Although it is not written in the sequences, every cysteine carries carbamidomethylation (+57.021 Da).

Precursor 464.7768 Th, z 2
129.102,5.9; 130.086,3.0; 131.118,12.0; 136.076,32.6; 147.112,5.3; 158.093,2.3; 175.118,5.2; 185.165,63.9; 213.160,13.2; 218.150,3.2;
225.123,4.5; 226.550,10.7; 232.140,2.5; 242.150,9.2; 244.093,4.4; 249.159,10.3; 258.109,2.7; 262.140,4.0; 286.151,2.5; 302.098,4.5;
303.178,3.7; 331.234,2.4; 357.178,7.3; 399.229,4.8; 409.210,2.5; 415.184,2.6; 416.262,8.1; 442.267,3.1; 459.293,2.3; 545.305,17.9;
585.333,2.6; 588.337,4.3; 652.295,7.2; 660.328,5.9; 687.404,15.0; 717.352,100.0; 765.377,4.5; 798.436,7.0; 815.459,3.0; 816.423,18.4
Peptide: LQVEQLAK, 99%
Modifications: none
Chemical formula: C41H73N11O13
Error: +0.1 ppm
Matched intensity: 17%
Peak annotations:
ion	m/z
y(1)-18	129.102
y(1)-17	130.086
y(1)	147.112
y(2)	218.150
b(2)-17	225.123
b(2)	242.150
y(3)	331.234
y(7)-18^2	399.229
y(4)-17	442.267
y(4)	459.293
y(5)	588.337
y(6)	687.404
y(7)-17	798.436
y(7)	815.459
Likely also present: LVGDELAGR, 2+, precursor 465.26. Ions: y(1) 175.118, b(2) 213.160, y(2) 232.140, y(3) 303.178, y(4) 416.262, y(5) 545.305, y(6) 660.328, y(7) 717.352, y(8) 816.423

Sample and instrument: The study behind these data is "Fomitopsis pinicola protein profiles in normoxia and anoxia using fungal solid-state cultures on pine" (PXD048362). Origin (species): Fomitopsis pinicola. Enzymatic digestion was performed using trypsin. The instrument was Orbitrap Exploris 480.